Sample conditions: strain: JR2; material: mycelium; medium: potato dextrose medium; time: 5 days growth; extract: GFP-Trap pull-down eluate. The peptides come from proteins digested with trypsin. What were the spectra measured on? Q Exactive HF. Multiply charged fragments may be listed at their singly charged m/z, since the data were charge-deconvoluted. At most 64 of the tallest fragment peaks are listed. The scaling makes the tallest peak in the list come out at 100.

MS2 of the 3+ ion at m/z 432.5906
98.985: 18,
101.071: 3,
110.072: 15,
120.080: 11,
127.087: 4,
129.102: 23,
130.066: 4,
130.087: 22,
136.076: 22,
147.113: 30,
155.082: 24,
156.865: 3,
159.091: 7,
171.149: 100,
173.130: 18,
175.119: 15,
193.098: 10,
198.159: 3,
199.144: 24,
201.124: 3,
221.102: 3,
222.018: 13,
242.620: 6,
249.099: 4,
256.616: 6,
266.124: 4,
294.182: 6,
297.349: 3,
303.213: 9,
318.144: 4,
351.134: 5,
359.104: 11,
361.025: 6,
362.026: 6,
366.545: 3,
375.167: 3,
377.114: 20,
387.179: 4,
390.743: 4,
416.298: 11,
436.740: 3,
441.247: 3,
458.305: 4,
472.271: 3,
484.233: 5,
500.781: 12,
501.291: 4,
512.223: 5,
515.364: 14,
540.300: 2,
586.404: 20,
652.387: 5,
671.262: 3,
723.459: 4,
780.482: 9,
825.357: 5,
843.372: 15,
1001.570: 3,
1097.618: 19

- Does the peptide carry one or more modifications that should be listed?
  No reportable modification.

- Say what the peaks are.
  110.072 [immonium H] | 127.087 [int. PG-CO] | 129.102 [y1-H2O] | 130.087 [y1-NH3] | 136.076 [immonium Y] | 147.113 [y1] | 155.082 [int. PG] | 171.149 [a2] | 199.144 [b2] | 266.124 [int. GHA] | 303.213 [y2] | 318.144 [int. PGY] | 366.545 [y10+++] | 375.167 [int. PGYG] | 390.743 [y7++] | 416.298 [y3] | 472.271 [y8++] | 500.781 [y9++] | 512.223 [int. PGYGH] | 515.364 [y4] | 586.404 [y5] | 723.459 [y6] | 780.482 [y7] | 1097.618 [y10]

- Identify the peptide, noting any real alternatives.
  VVPGYGHAVLRK (0.99)